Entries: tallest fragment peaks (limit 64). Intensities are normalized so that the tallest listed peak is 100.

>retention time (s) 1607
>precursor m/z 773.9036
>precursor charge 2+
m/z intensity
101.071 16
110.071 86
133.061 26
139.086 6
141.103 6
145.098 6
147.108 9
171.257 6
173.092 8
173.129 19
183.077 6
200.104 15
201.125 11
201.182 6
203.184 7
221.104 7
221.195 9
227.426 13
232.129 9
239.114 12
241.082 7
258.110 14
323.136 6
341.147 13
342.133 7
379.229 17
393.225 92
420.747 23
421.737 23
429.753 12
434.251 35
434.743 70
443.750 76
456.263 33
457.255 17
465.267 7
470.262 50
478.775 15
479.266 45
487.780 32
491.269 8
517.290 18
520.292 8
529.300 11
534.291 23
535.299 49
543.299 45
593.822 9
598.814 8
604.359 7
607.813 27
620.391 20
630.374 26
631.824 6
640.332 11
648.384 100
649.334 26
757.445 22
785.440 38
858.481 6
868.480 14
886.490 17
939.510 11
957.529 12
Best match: (+304.21)-ETLHTAQETVN (prob. 99%)
Mods: an iTRAQ 8-plex tag on the N-terminus; Monoisotopic mass: 1545.7942 Da; Precursor error: -1.0 ppm; Share of listed intensity explained: 69%; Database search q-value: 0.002; Protein: Lipid-binding serum glycoprotein N-terminal domain-containing protein (LOC102171351, A0A452DYF3); Residues: 152-162; Protein's organism: Capra hircus; Measured neutral mass: 1545.793 Da
Labelled peaks: 101.071 -> immonium Q | 110.071 -> immonium H | 133.061 -> y1 | 145.098 -> internal-TA-CO | 173.092 -> internal-TA | 173.129 -> internal-TV-CO | 200.104 -> internal-AQ | 201.125 -> internal-TV | 221.104 -> internal-HT-H2O | 232.129 -> y2 | 239.114 -> internal-HT | 258.110 -> internal-QE | 434.251 -> b1 | 434.743 -> b5-H2O++ | 443.750 -> b5++ | 470.262 -> b6-H2O++ | 479.266 -> b6++ | 517.290 -> b2-H2O | 534.291 -> b7-H2O++ | 535.299 -> b2 | 543.299 -> b7++ | 598.814 -> b8-H2O++ | 607.813 -> b8++ | 620.391 -> a3 | 630.374 -> b3-H2O | 648.384 -> b3 | 649.334 -> b9-H2O++ | 757.445 -> a4 | 785.440 -> b4 | 868.480 -> b5-H2O | 886.490 -> b5 | 939.510 -> b6-H2O | 957.529 -> b6

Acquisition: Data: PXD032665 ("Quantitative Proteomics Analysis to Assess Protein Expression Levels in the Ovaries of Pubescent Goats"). Sample organism: Capra hircus. Conditions of this sample: strain: Anhui white goat; material: ovary; itraq mix: prepubertal and pubertal ovaries. Protein cleavage by trypsin. The mass spectrometer used for acquisition was Q Exactive HF.